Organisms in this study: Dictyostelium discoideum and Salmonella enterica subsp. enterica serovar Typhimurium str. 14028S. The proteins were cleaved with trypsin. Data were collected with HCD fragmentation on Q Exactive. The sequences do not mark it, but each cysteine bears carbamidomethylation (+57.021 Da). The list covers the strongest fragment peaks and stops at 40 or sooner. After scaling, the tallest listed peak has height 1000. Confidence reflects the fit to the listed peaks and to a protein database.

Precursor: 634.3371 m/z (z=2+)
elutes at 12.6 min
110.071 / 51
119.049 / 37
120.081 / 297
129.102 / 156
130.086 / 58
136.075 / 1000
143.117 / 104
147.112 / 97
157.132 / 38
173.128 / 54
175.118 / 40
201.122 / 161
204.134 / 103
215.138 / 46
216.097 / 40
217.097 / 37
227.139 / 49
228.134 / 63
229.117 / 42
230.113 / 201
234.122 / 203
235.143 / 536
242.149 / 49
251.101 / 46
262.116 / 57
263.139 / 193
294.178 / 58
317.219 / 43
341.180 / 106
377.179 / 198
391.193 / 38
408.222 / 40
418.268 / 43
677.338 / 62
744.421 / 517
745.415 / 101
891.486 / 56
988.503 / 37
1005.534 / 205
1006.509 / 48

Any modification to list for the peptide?
Nope.

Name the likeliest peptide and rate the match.
  YVNFPTQTLGK	0.99

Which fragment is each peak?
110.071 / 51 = none
119.049 / 37 = none
120.081 / 297 = immonium F
129.102 / 156 = y1-H2O
130.086 / 58 = y1-NH3
136.075 / 1000 = immonium Y
143.117 / 104 = none
147.112 / 97 = y1
157.132 / 38 = none
173.128 / 54 = none
175.118 / 40 = none
201.122 / 161 = none
204.134 / 103 = y2
215.138 / 46 = int TL
216.097 / 40 = none
217.097 / 37 = none
227.139 / 49 = none
228.134 / 63 = none
229.117 / 42 = none
230.113 / 201 = int TQ
234.122 / 203 = int NF-CO
235.143 / 536 = a2
242.149 / 49 = none
251.101 / 46 = none
262.116 / 57 = int NF
263.139 / 193 = b2
294.178 / 58 = none
317.219 / 43 = y3
341.180 / 106 = none
377.179 / 198 = b3
391.193 / 38 = none
408.222 / 40 = none
418.268 / 43 = y4
677.338 / 62 = none
744.421 / 517 = y7
745.415 / 101 = none
891.486 / 56 = y8
988.503 / 37 = y9-NH3
1005.534 / 205 = y9
1006.509 / 48 = none

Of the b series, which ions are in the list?
b2 and b3.

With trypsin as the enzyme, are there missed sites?
None.